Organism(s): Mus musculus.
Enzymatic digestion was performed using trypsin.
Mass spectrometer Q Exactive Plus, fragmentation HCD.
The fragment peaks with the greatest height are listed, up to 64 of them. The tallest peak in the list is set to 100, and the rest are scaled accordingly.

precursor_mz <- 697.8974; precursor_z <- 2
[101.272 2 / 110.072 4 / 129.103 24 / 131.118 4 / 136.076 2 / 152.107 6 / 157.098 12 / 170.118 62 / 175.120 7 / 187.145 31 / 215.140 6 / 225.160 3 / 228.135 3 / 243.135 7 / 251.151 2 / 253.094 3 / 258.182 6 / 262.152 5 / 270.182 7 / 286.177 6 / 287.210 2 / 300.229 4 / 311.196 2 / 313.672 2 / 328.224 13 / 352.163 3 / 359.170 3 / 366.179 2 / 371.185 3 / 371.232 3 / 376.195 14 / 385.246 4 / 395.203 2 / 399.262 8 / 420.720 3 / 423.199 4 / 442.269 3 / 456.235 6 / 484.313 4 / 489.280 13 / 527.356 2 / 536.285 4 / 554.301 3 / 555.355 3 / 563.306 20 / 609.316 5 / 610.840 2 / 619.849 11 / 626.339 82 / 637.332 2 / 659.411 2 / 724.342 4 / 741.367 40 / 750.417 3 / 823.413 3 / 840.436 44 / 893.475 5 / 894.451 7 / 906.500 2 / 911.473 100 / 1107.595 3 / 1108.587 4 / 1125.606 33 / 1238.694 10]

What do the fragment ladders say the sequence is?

The 2+ precursor ion, m/z 697.8974, has neutral mass 1393.780 Da.

Here is the y series, read from the C-terminus and starting from water plus a proton (19.018):
y1 175.120: +156.102 = R
y2 262.152: +87.032 = S
y3 376.195: +114.043 = N
y4 489.280: +113.085 = L/I
y5 626.339: +137.059 = H
y6 741.367: +115.028 = D
y7 840.436: +99.069 = V
y8 911.473: +71.037 = A
y(n) 1125.606: +214.133 = a gap consistent with L/I + T
y(n) 1238.694: +113.088 = L/I
The last y ion falls 156.09 short of MH+, which corresponds to a gap consistent with R, or G + V

Reading from the N-terminal end, the b series starts at a proton (1.007):
b(n) 157.098: +156.091 = a gap consistent with R, or G + V
b(n) 270.182: +113.084 = L/I
b(n) 484.313: +214.131 = a gap consistent with L/I + T
b(n) 555.355: +71.042 = A
b(n) 906.500: +351.145 = a gap that this step does not resolve

So far the sequence reads <156.091>L<214.131>AVDHLNSR, with masses in place of the unread parts. L is written for L/I.

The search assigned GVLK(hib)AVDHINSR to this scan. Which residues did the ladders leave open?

156.091 = GV (calculated 156.090)
214.131 = K(hib) (calculated 214.132)
The whole peptide comes to 1393.768 Da, against 1393.780 measured.

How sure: fairly confident, 90%
Interpreted peaks: Imm-H 110.072, a2 129.103, b2 157.098, y1 175.120, int. IN 228.135, int. HI 251.151, int. DH 253.094, int. K(hib)A-CO 258.182, y2 262.152, b3 270.182, int. K(hib)A 286.177, int. LK(hib)-CO 300.229, int. LK(hib) 328.224, int. VDH 352.163, y3-NH3 359.170, int. DHI 366.179, y6++ 371.185, y3 376.195, int. K(hib)AV 385.246, int. LK(hib)A 399.262, y7++ 420.720, int. AVDH 423.199, y8++ 456.235, b4 484.313, y4 489.280, a5 527.356, y9-H2O++ 554.301, b5 555.355, y9++ 563.306, y5-NH3 609.316, b11++ 610.840, y10++ 619.849, y5 626.339, y6-NH3 724.342, y6 741.367, y7-NH3 823.413, y7 840.436, y8-NH3 894.451, b8 906.500, y8 911.473, y9-H2O 1107.595, y9-NH3 1108.587, y9 1125.606, y10 1238.694